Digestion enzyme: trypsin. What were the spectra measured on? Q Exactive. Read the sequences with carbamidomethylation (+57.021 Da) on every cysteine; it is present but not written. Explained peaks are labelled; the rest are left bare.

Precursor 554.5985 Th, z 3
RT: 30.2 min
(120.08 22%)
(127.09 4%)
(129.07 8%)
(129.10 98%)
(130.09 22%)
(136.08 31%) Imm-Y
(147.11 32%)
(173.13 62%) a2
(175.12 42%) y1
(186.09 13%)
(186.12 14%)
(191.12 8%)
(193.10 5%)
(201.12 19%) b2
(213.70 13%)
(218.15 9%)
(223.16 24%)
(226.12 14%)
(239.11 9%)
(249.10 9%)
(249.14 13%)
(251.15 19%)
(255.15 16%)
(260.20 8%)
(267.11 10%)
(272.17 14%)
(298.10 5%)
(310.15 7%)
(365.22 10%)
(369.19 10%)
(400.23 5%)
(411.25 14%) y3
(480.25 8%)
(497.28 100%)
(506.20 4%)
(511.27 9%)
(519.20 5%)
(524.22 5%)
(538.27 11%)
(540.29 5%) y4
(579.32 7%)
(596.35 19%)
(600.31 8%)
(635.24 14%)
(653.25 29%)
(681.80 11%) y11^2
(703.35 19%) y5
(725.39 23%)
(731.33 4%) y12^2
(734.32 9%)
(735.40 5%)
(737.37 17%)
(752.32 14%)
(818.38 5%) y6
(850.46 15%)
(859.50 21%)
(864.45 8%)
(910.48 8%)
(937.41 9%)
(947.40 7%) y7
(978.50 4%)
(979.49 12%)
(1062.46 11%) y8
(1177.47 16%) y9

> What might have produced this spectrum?
1. SLVGKDDEDYEHVR | near certain